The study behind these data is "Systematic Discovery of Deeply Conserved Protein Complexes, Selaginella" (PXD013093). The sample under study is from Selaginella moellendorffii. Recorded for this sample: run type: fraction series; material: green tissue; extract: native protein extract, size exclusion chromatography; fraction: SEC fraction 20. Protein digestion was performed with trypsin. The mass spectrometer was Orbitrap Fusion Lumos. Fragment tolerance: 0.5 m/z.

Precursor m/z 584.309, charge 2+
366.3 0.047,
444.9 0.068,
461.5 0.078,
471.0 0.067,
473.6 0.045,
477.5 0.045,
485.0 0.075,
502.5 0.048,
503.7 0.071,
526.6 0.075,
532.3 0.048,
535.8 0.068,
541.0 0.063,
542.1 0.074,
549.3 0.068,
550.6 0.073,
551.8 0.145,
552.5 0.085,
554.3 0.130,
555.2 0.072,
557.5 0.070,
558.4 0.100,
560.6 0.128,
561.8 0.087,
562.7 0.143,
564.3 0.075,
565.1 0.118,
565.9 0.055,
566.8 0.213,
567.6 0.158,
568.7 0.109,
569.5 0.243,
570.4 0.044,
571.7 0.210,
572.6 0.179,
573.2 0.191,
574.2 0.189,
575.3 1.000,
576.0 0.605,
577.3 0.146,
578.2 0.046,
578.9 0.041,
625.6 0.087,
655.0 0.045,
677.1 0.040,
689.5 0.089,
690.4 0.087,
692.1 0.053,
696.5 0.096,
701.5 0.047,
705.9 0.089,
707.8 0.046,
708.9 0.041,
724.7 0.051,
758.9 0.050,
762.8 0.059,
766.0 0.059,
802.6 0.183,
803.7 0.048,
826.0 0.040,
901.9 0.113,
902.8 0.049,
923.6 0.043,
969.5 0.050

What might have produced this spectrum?
EHVIESAVQR
Estimated confidence: 99%

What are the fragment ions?
b3 = 366.3, b4-H2O = 461.5, y4 = 473.6, y5 = 560.6, prec-H2O++ = 575.3, y6 = 689.5, y7 = 802.6, y7 isotope = 803.7, y8 = 901.9, y8 isotope = 902.8

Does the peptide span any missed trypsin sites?
None present.

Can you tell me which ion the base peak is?
Peak at m/z 575.3, assigned prec-H2O++: the whole peptide after loss of water.

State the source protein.
Uncharacterized protein (SELMODRAFT_77935, D8QUK1), residues 471 to 480; number of other genes with the same peptide: 1.